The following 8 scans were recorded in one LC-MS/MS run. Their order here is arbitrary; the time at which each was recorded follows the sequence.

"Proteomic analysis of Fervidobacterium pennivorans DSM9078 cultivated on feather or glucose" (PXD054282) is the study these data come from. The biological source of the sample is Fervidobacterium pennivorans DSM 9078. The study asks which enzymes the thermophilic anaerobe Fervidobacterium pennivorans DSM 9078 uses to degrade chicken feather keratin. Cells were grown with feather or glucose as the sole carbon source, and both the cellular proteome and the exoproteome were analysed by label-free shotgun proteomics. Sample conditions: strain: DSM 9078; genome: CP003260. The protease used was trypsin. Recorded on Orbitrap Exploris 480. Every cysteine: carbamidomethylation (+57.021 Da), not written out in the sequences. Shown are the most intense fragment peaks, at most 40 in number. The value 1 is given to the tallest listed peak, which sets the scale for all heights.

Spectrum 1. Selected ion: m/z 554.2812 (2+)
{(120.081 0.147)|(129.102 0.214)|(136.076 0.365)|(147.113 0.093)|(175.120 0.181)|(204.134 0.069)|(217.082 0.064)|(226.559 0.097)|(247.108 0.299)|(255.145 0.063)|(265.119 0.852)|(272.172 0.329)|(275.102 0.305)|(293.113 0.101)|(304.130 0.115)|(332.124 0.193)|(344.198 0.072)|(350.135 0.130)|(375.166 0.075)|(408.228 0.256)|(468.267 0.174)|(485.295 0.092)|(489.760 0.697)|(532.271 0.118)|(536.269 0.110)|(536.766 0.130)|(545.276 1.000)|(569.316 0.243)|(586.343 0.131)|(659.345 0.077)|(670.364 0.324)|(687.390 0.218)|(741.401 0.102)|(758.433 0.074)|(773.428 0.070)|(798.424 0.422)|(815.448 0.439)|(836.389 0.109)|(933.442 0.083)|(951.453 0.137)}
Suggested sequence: EYGATTGRPR
Confidence: 99%
Fragment annotation:
{(120.081 0.147) <unassigned>|(129.102 0.214) <unassigned>|(136.076 0.365) <Imm-Y>|(147.113 0.093) <unassigned>|(175.120 0.181) <y1>|(204.134 0.069) <unassigned>|(217.082 0.064) <unassigned>|(226.559 0.097) <unassigned>|(247.108 0.299) <unassigned>|(255.145 0.063) <y2-NH3>|(265.119 0.852) <a2>|(272.172 0.329) <y2>|(275.102 0.305) <b2-H2O>|(293.113 0.101) <b2>|(304.130 0.115) <unassigned>|(332.124 0.193) <b3-H2O>|(344.198 0.072) <y6(2+)>|(350.135 0.130) <b3>|(375.166 0.075) <unassigned>|(408.228 0.256) <y8(2+)>|(468.267 0.174) <y4-NH3>|(485.295 0.092) <y4>|(489.760 0.697) <y9(2+)>|(532.271 0.118) <unassigned>|(536.269 0.110) <unassigned>|(536.766 0.130) <unassigned>|(545.276 1.000) <parent-H2O(2+)>|(569.316 0.243) <y5-NH3>|(586.343 0.131) <y5>|(659.345 0.077) <unassigned>|(670.364 0.324) <y6-NH3>|(687.390 0.218) <y6>|(741.401 0.102) <y7-NH3>|(758.433 0.074) <y7>|(773.428 0.070) <unassigned>|(798.424 0.422) <y8-NH3>|(815.448 0.439) <y8>|(836.389 0.109) <b8>|(933.442 0.083) <b9>|(951.453 0.137) <unassigned>}
Recorded at 14.4 min

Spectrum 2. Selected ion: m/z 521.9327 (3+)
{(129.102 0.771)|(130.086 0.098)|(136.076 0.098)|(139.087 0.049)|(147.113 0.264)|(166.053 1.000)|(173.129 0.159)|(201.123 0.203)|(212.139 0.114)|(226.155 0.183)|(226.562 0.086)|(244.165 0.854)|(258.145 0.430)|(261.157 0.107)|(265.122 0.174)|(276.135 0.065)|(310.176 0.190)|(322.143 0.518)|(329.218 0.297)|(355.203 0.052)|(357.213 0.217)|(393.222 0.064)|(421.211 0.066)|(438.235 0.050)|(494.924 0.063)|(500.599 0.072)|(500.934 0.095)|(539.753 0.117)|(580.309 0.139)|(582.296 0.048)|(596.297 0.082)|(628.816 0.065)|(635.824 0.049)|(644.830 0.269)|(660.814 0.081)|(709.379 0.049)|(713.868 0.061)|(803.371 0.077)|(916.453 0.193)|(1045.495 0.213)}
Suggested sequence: M(+15.99)KEYRPQEIEPK
Confidence: 99%
Fragment annotation:
{(129.102 0.771) <y1-H2O>|(130.086 0.098) <y1-NH3>|(136.076 0.098) <Imm-Y>|(139.087 0.049) <unassigned>|(147.113 0.264) <y1>|(166.053 1.000) <unassigned>|(173.129 0.159) <unassigned>|(201.123 0.203) <unassigned>|(212.139 0.114) <b2-CH4SO>|(226.155 0.183) <y2-H2O>|(226.562 0.086) <unassigned>|(244.165 0.854) <y2>|(258.145 0.430) <unassigned>|(261.157 0.107) <unassigned>|(265.122 0.174) <unassigned>|(276.135 0.065) <b2>|(310.176 0.190) <unassigned>|(322.143 0.518) <unassigned>|(329.218 0.297) <unassigned>|(355.203 0.052) <unassigned>|(357.213 0.217) <unassigned>|(393.222 0.064) <unassigned>|(421.211 0.066) <internal KEY>|(438.235 0.050) <unassigned>|(494.924 0.063) <unassigned>|(500.599 0.072) <parent-CH4SO(3+)>|(500.934 0.095) <parent-CH4SO(3+) 13C>|(539.753 0.117) <b8(2+)>|(580.309 0.139) <y9(2+)>|(582.296 0.048) <unassigned>|(596.297 0.082) <b9(2+)>|(628.816 0.065) <unassigned>|(635.824 0.049) <y10-H2O(2+)>|(644.830 0.269) <y10(2+)>|(660.814 0.081) <b10(2+)>|(709.379 0.049) <unassigned>|(713.868 0.061) <unassigned>|(803.371 0.077) <unassigned>|(916.453 0.193) <unassigned>|(1045.495 0.213) <unassigned>}
Recorded at 19.9 min

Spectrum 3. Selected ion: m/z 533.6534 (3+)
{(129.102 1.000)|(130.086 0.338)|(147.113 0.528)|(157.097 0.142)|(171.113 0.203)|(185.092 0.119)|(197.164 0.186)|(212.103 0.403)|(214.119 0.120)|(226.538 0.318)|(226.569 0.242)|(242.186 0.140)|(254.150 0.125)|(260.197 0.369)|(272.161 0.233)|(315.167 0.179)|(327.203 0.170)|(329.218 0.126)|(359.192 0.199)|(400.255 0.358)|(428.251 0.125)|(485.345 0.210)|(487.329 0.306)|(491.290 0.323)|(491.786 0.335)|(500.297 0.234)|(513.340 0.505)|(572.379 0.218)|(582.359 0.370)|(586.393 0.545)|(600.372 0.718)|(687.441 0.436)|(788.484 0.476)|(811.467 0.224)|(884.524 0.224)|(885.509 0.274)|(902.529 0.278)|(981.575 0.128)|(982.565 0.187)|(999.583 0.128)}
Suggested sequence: KLSAISPNTTVNIIK
Confidence: 99%
Fragment annotation:
{(129.102 1.000) <y1-H2O>|(130.086 0.338) <y1-NH3>|(147.113 0.528) <y1>|(157.097 0.142) <internal SP-CO>|(171.113 0.203) <unassigned>|(185.092 0.119) <internal SP>|(197.164 0.186) <unassigned>|(212.103 0.403) <internal PN>|(214.119 0.120) <internal VN>|(226.538 0.318) <unassigned>|(226.569 0.242) <unassigned>|(242.186 0.140) <b2>|(254.150 0.125) <internal LSA-H2O>|(260.197 0.369) <y2>|(272.161 0.233) <internal LSA>|(315.167 0.179) <internal TVN>|(327.203 0.170) <internal VNI>|(329.218 0.126) <b3>|(359.192 0.199) <internal SAIS>|(400.255 0.358) <b4>|(428.251 0.125) <internal TVNI>|(485.345 0.210) <a5>|(487.329 0.306) <y4>|(491.290 0.323) <y9-H2O(2+)>|(491.786 0.335) <y9-NH3(2+)>|(500.297 0.234) <y9(2+)>|(513.340 0.505) <b5>|(572.379 0.218) <a6>|(582.359 0.370) <b6-H2O>|(586.393 0.545) <y5>|(600.372 0.718) <b6>|(687.441 0.436) <y6>|(788.484 0.476) <y7>|(811.467 0.224) <b8>|(884.524 0.224) <y8-H2O>|(885.509 0.274) <y8-NH3>|(902.529 0.278) <y8>|(981.575 0.128) <y9-H2O>|(982.565 0.187) <y9-NH3>|(999.583 0.128) <y9>}
Recorded at 52.3 min

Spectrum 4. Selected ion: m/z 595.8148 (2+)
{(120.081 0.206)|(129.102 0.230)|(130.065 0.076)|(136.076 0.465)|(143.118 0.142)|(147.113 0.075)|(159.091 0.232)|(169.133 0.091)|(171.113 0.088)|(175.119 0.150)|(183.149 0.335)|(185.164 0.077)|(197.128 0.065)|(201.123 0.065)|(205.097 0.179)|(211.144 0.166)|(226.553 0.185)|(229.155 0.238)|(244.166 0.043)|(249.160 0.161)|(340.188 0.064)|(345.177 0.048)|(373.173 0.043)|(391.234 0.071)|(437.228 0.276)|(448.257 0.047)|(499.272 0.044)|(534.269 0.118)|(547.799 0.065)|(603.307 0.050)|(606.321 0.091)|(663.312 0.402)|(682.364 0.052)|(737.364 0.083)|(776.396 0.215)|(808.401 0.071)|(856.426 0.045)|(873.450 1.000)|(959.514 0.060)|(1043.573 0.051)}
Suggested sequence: FGIPIEMVER
Confidence: 99%
Fragment annotation:
{(120.081 0.206) <Imm-F>|(129.102 0.230) <unassigned>|(130.065 0.076) <unassigned>|(136.076 0.465) <unassigned>|(143.118 0.142) <internal GI-CO>|(147.113 0.075) <unassigned>|(159.091 0.232) <unassigned>|(169.133 0.091) <unassigned>|(171.113 0.088) <internal GI>|(175.119 0.150) <y1>|(183.149 0.335) <internal IP-CO>|(185.164 0.077) <unassigned>|(197.128 0.065) <unassigned>|(201.123 0.065) <unassigned>|(205.097 0.179) <b2>|(211.144 0.166) <internal IP>|(226.553 0.185) <unassigned>|(229.155 0.238) <unassigned>|(244.166 0.043) <unassigned>|(249.160 0.161) <unassigned>|(340.188 0.064) <internal PIE>|(345.177 0.048) <unassigned>|(373.173 0.043) <unassigned>|(391.234 0.071) <unassigned>|(437.228 0.276) <y7(2+)>|(448.257 0.047) <unassigned>|(499.272 0.044) <unassigned>|(534.269 0.118) <y4>|(547.799 0.065) <unassigned>|(603.307 0.050) <unassigned>|(606.321 0.091) <unassigned>|(663.312 0.402) <y5>|(682.364 0.052) <unassigned>|(737.364 0.083) <unassigned>|(776.396 0.215) <y6>|(808.401 0.071) <unassigned>|(856.426 0.045) <y7-NH3>|(873.450 1.000) <y7>|(959.514 0.060) <unassigned>|(1043.573 0.051) <unassigned>}
Probable co-eluting peptide: EKSPLYAWAMGTGPFK (3+, m/z 594.97): y1 147.113, b3 345.177, y3 391.234, y4 448.257, y6 606.321, y7 737.364, y8 808.401
Recorded at 80.3 min

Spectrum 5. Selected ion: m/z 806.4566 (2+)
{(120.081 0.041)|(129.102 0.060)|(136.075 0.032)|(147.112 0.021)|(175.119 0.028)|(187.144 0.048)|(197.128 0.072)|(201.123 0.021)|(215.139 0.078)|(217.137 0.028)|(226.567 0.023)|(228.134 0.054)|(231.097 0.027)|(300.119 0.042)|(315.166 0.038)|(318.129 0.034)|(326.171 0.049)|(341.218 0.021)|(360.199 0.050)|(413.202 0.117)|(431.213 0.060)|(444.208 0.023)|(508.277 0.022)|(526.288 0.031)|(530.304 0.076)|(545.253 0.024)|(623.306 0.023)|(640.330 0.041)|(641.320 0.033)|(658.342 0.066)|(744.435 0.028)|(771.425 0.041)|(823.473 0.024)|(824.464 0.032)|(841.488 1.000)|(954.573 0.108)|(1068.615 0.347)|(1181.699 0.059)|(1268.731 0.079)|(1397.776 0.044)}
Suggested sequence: ITESINIPTIGIGAGR
Confidence: 99%
Fragment annotation:
{(120.081 0.041) <unassigned>|(129.102 0.060) <unassigned>|(136.075 0.032) <unassigned>|(147.112 0.021) <unassigned>|(175.119 0.028) <y1>|(187.144 0.048) <a2>|(197.128 0.072) <b2-H2O>|(201.123 0.021) <internal SI>|(215.139 0.078) <b2>|(217.137 0.028) <unassigned>|(226.567 0.023) <unassigned>|(228.134 0.054) <internal IN>|(231.097 0.027) <internal TE>|(300.119 0.042) <internal TES-H2O>|(315.166 0.038) <internal SIN>|(318.129 0.034) <internal TES>|(326.171 0.049) <b3-H2O>|(341.218 0.021) <internal INI>|(360.199 0.050) <y4>|(413.202 0.117) <b4-H2O>|(431.213 0.060) <b4>|(444.208 0.023) <internal ESIN>|(508.277 0.022) <unassigned>|(526.288 0.031) <b5-H2O>|(530.304 0.076) <y6>|(545.253 0.024) <unassigned>|(623.306 0.023) <unassigned>|(640.330 0.041) <b6-H2O>|(641.320 0.033) <b6-NH3>|(658.342 0.066) <b6>|(744.435 0.028) <y8>|(771.425 0.041) <b7>|(823.473 0.024) <y9-H2O>|(824.464 0.032) <y9-NH3>|(841.488 1.000) <y9>|(954.573 0.108) <y10>|(1068.615 0.347) <y11>|(1181.699 0.059) <y12>|(1268.731 0.079) <y13>|(1397.776 0.044) <y14>}
Recorded at 78.9 min

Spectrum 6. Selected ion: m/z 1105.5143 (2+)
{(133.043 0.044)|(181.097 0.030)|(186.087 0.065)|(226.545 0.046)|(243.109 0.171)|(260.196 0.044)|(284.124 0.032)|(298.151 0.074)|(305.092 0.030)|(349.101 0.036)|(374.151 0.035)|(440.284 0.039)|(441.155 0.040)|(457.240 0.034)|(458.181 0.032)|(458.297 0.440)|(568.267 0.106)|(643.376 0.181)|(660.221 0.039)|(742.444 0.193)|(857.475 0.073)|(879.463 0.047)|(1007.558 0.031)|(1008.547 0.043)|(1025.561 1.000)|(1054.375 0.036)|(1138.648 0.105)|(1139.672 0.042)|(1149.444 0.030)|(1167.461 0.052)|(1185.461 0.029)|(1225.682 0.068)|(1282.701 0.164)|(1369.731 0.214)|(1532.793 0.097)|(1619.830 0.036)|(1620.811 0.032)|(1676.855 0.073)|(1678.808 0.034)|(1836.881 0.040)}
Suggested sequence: GQGMCGSYSGSIPADVGQPTIK
Confidence: 99%
Fragment annotation:
{(133.043 0.044) <Imm-C(cam)>|(181.097 0.030) <unassigned>|(186.087 0.065) <b2>|(226.545 0.046) <unassigned>|(243.109 0.171) <b3>|(260.196 0.044) <y2>|(284.124 0.032) <internal PAD>|(298.151 0.074) <unassigned>|(305.092 0.030) <internal CGS>|(349.101 0.036) <internal GMC>|(374.151 0.035) <b4>|(440.284 0.039) <y4-H2O>|(441.155 0.040) <unassigned>|(457.240 0.034) <unassigned>|(458.181 0.032) <unassigned>|(458.297 0.440) <y4>|(568.267 0.106) <unassigned>|(643.376 0.181) <y6>|(660.221 0.039) <b7-H2O>|(742.444 0.193) <y7>|(857.475 0.073) <y8>|(879.463 0.047) <unassigned>|(1007.558 0.031) <y10-H2O>|(1008.547 0.043) <y10-NH3>|(1025.561 1.000) <y10>|(1054.375 0.036) <b11-H2O>|(1138.648 0.105) <y11>|(1139.672 0.042) <unassigned>|(1149.444 0.030) <unassigned>|(1167.461 0.052) <b12-H2O>|(1185.461 0.029) <b12>|(1225.682 0.068) <y12>|(1282.701 0.164) <y13>|(1369.731 0.214) <y14>|(1532.793 0.097) <y15>|(1619.830 0.036) <y16>|(1620.811 0.032) <unassigned>|(1676.855 0.073) <y17>|(1678.808 0.034) <unassigned>|(1836.881 0.040) <y18>}
Recorded at 59.9 min

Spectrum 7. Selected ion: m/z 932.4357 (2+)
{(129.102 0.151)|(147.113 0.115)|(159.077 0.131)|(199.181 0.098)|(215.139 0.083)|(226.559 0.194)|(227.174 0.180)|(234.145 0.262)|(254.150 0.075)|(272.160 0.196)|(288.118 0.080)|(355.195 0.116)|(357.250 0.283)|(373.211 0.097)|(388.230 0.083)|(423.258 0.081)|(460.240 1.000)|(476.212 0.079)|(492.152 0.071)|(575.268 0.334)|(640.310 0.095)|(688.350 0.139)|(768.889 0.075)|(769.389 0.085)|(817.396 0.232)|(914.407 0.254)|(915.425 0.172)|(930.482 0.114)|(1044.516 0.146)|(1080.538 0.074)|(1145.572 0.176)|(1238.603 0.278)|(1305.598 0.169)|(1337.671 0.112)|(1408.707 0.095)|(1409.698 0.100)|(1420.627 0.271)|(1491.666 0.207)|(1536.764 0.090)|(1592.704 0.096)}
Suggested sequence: TGLTADCTNLEIDPESK
Confidence: 99%
Fragment annotation:
{(129.102 0.151) <y1-H2O>|(147.113 0.115) <y1>|(159.077 0.131) <b2>|(199.181 0.098) <unassigned>|(215.139 0.083) <internal LT>|(226.559 0.194) <unassigned>|(227.174 0.180) <unassigned>|(234.145 0.262) <y2>|(254.150 0.075) <b3-H2O>|(272.160 0.196) <b3>|(288.118 0.080) <internal TAD>|(355.195 0.116) <b4-H2O>|(357.250 0.283) <unassigned>|(373.211 0.097) <b4>|(388.230 0.083) <unassigned>|(423.258 0.081) <unassigned>|(460.240 1.000) <y4>|(476.212 0.079) <unassigned>|(492.152 0.071) <unassigned>|(575.268 0.334) <y5>|(640.310 0.095) <unassigned>|(688.350 0.139) <y6>|(768.889 0.075) <unassigned>|(769.389 0.085) <unassigned>|(817.396 0.232) <y7>|(914.407 0.254) <unassigned>|(915.425 0.172) <unassigned>|(930.482 0.114) <y8>|(1044.516 0.146) <y9>|(1080.538 0.074) <unassigned>|(1145.572 0.176) <y10>|(1238.603 0.278) <unassigned>|(1305.598 0.169) <y11>|(1337.671 0.112) <unassigned>|(1408.707 0.095) <unassigned>|(1409.698 0.100) <unassigned>|(1420.627 0.271) <y12>|(1491.666 0.207) <y13>|(1536.764 0.090) <unassigned>|(1592.704 0.096) <y14>}
Recorded at 60.4 min

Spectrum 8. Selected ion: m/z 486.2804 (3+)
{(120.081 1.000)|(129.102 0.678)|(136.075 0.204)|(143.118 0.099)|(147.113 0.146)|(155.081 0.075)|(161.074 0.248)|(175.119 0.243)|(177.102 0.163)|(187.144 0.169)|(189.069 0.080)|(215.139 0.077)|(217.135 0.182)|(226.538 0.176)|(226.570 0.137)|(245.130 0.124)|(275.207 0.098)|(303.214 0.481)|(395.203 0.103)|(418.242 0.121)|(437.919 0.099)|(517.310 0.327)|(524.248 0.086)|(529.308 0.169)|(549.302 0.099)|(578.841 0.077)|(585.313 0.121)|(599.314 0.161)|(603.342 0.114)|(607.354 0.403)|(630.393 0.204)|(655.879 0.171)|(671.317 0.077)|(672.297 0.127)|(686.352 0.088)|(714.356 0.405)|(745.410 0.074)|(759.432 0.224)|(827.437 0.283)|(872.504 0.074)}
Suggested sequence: IRWEELIVDKR
Confidence: 99%
Fragment annotation:
{(120.081 1.000) <unassigned>|(129.102 0.678) <unassigned>|(136.075 0.204) <unassigned>|(143.118 0.099) <unassigned>|(147.113 0.146) <unassigned>|(155.081 0.075) <unassigned>|(161.074 0.248) <unassigned>|(175.119 0.243) <y1>|(177.102 0.163) <unassigned>|(187.144 0.169) <unassigned>|(189.069 0.080) <unassigned>|(215.139 0.077) <unassigned>|(217.135 0.182) <unassigned>|(226.538 0.176) <unassigned>|(226.570 0.137) <unassigned>|(245.130 0.124) <unassigned>|(275.207 0.098) <unassigned>|(303.214 0.481) <y2>|(395.203 0.103) <unassigned>|(418.242 0.121) <y3>|(437.919 0.099) <unassigned>|(517.310 0.327) <y4>|(524.248 0.086) <unassigned>|(529.308 0.169) <unassigned>|(549.302 0.099) <unassigned>|(578.841 0.077) <unassigned>|(585.313 0.121) <b4>|(599.314 0.161) <unassigned>|(603.342 0.114) <unassigned>|(607.354 0.403) <unassigned>|(630.393 0.204) <y5>|(655.879 0.171) <unassigned>|(671.317 0.077) <unassigned>|(672.297 0.127) <unassigned>|(686.352 0.088) <unassigned>|(714.356 0.405) <b5>|(745.410 0.074) <unassigned>|(759.432 0.224) <unassigned>|(827.437 0.283) <b6>|(872.504 0.074) <unassigned>}
Recorded at 57.9 min